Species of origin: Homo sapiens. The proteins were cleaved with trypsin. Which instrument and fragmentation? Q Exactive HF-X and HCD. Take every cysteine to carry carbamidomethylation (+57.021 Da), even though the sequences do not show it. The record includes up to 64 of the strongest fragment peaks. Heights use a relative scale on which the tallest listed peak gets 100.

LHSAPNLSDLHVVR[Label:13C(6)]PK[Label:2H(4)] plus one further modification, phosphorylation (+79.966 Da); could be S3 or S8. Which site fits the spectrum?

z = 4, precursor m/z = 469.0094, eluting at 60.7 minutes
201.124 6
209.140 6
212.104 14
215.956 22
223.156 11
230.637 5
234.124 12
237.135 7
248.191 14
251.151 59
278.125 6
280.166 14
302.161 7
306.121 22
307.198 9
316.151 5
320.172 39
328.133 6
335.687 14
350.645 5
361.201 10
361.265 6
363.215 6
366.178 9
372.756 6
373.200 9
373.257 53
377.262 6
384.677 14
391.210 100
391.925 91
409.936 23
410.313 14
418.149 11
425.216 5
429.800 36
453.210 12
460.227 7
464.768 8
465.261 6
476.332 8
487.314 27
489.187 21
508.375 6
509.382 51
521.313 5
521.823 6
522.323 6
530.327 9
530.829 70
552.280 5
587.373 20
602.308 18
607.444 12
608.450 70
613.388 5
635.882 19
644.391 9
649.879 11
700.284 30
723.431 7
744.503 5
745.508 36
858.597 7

Looking at b4 at 489.187, y9++ at 530.829 and b6 at 700.284, the match is with S3, not with S8. Modified at S3: LHS[Phospho]APNLSDLHVVR[Label:13C(6)]PK[Label:2H(4)].

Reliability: 99%
Fragment ions: 201.124 [internal LS], 209.140 [internal HV-CO], 212.104 [internal PN], 223.156 [a2], 237.135 [internal HV], 248.191 [y2], 251.151 [b2], 316.151 [internal LSD], 320.172 [b3-H3PO4], 350.645 [b6++], 361.265 [internal VVR[Label:13C(6)]], 366.178 [internal DLH], 373.257 [y6++], 391.210 [b4-H3PO4], 410.313 [y3], 418.149 [b3], 429.800 [y7++], 453.210 [internal SDLH], 487.314 [y8++], 489.187 [b4], 509.382 [y4], 521.823 [y9-H2O++], 522.323 [y9-H2O++ isotope], 530.829 [y9++], 587.373 [y10++], 602.308 [b6-H3PO4], 608.450 [y5], 635.882 [y11-NH3++], 644.391 [y11++], 700.284 [b6], 745.508 [y6], 858.597 [y7]